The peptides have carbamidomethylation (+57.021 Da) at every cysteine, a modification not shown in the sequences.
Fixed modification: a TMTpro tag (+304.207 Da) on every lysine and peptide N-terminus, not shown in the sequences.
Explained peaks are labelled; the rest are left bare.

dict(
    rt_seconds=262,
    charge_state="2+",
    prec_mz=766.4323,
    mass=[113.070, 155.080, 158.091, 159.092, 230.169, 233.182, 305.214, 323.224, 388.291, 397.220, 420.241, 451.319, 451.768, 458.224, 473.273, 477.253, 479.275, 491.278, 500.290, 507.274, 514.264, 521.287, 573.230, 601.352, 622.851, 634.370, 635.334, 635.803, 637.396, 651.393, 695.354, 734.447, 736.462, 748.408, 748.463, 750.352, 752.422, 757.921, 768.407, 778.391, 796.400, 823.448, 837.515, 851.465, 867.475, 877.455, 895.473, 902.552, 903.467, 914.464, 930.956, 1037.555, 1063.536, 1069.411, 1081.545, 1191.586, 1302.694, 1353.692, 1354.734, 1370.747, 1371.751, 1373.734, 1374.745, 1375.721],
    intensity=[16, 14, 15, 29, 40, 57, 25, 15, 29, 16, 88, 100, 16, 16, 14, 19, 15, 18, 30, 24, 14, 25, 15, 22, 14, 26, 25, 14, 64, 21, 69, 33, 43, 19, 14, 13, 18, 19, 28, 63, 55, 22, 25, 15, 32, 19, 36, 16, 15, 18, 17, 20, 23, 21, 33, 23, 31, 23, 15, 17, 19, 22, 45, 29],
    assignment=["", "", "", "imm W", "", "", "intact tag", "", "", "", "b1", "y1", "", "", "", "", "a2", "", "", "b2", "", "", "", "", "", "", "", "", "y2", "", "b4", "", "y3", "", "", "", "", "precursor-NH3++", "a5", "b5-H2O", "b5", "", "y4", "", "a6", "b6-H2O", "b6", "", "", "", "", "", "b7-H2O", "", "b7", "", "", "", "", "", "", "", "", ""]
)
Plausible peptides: {"DSTSTVWK": "99%"}
Formula: C56[13C]14H112N12[15N]4O21
Monoisotopic mass: 1530.8539 Da
Species: Homo sapiens
Observed mass: 1530.850 Da
Order not shown by the fragments: T3-S4

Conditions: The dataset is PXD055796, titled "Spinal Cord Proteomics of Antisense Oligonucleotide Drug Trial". Species: Homo sapiens. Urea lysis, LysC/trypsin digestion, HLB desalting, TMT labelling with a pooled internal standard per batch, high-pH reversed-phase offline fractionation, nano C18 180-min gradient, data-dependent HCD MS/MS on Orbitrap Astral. Sample conditions: run type: fraction series; material: spinal cord tissue; extract: high-pH reversed-phase peptide fraction; fraction: 87. Peptides were generated by digestion with trypsin. Fragmentation: HCD; instrument: Orbitrap Astral.